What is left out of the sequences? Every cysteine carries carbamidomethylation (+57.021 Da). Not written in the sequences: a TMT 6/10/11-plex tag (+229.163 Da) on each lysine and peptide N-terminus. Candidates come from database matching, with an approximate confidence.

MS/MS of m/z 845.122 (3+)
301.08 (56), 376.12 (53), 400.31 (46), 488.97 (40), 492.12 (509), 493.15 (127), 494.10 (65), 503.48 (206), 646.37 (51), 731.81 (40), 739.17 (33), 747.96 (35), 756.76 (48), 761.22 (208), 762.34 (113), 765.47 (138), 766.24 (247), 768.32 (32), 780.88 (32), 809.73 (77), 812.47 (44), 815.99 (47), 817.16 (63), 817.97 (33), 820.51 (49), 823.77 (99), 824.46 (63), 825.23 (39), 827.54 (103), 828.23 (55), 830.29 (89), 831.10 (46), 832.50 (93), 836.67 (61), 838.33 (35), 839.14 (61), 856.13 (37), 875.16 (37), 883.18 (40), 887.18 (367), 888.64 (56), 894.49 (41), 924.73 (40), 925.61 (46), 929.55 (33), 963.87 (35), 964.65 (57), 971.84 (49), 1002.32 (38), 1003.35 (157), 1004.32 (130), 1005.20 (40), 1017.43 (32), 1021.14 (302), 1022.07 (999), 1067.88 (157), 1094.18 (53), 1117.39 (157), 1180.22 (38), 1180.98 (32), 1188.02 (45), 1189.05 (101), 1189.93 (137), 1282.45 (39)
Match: AVFVDLEPTVIDEIRN(+0.98)GPYR 0.40
Precursor neutral mass: 2532.344 Da
Assigned peaks: [(301.08, "b1"), (400.31, "b2"), (492.12, "y4"), (493.15, "y4 isotope"), (503.48, "y8^2"), (646.37, "b4"), (761.22, "b5"), (762.34, "b5 isotope"), (766.24, "y13^2"), (830.29, "y14^2"), (887.18, "y15^2"), (963.87, "b15^2"), (1003.35, "b7"), (1021.14, "b16^2"), (1067.88, "y18^2"), (1117.39, "y19^2")]

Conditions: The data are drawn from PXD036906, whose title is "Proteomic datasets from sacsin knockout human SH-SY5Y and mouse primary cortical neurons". The sample derives from Mus musculus. The proteins had been digested by trypsin. For these spectra the fragmentation method was CID. Fragment tolerance: 0.5 m/z.